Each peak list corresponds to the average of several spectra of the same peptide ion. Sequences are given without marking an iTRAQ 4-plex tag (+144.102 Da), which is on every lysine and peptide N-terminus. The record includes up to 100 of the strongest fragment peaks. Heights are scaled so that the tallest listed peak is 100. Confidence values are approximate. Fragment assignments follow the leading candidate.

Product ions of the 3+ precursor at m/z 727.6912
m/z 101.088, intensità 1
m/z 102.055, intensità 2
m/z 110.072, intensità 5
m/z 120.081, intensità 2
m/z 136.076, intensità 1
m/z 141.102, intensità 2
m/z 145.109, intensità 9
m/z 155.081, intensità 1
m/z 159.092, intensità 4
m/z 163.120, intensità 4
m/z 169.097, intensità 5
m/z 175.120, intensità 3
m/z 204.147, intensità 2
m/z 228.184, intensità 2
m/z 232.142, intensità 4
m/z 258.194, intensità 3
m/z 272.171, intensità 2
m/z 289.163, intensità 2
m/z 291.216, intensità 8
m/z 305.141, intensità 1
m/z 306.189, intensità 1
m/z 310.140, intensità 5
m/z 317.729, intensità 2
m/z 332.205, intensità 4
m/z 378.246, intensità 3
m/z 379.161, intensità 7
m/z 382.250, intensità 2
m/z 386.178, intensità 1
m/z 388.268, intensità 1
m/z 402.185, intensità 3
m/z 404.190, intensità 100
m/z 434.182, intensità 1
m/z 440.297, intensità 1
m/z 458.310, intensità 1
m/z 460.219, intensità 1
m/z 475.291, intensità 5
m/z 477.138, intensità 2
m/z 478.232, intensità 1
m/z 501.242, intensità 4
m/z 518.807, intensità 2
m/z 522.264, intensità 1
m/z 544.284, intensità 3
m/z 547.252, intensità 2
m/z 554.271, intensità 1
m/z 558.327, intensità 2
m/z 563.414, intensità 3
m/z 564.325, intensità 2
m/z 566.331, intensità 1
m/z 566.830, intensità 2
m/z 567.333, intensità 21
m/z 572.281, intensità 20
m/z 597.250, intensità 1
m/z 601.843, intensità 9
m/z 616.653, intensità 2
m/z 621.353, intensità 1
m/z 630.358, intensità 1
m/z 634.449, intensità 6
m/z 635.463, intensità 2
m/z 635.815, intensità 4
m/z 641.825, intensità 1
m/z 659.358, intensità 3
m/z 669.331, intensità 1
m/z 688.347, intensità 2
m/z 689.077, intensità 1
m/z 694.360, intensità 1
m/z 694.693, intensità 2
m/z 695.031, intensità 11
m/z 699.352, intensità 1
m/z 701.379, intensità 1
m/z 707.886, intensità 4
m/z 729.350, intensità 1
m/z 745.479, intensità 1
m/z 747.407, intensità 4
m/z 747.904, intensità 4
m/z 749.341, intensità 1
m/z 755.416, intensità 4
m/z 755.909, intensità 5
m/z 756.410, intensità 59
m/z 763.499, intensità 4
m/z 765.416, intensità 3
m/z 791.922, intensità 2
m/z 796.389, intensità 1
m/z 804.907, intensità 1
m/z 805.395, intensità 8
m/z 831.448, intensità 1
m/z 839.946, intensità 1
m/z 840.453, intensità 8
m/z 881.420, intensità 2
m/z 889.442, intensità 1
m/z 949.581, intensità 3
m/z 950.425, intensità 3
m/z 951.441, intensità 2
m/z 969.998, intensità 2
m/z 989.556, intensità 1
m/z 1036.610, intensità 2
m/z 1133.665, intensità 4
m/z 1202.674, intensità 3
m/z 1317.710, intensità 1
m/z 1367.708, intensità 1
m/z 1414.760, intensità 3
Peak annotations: y1 at 291.216; y2 at 563.414; y3 at 634.449; y3++ at 317.729; y4 at 763.499; y4++ at 382.250; y5 at 949.581; y5++ at 475.291; y6 at 1036.610; y6++ at 518.807; y7 at 1133.665; y7++ at 567.333; y11++ at 805.395; y13++ at 889.442; b1 at 232.142; b2 at 289.163; b3 at 404.190; b4 at 501.242; b5 at 572.281; b6 at 669.331; b8 at 881.420; y4-H2O at 745.479; y7-H2O++ at 558.327; y8-H3PO4 at 1202.674; y8-H3PO4++ at 601.843; y8-H2O++ at 641.825; y9-H3PO4 at 1317.710; y9-H3PO4++ at 659.358; y10-H3PO4 at 1414.760; y10-H3PO4++ at 707.886; y11-H3PO4++ at 756.410; y11-H2O++ at 796.389; y12-H3PO4++ at 791.922; y13-H3PO4++ at 840.453; b3-H2O at 386.178; b5-H2O at 554.271; b9-H3PO4 at 950.425; a1 at 204.147; a5 at 544.284; parent-H3PO4+++ at 695.031; int. PA-CO at 141.102; int. PA at 169.097; int. PPD at 310.140; int. PPDS[Phospho] at 477.138; int. PAPPD at 478.232; imm E at 102.055; imm W at 159.092; cleaved tag at 145.109; y3 isotope at 635.463; b9-H3PO4 isotope at 951.441
Candidate peptides:
  SGDPAPPDS[Phospho]PSWEAKK - 0.99
Molecular formula: C85[13C]9H146N22[15N]3O32P; Monoisotopic mass: 2180.0516 Da; Share of listed intensity explained: 77%; Source protein: Splicing factor, arginine/serine-rich 19 (Scaf1, Q5U4C3); Location: 510-525; Species: Mus musculus; Residues the ladder does not order: P7-D8

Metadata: The sample comes from Mus musculus. Spectra were acquired by HCD fragmentation.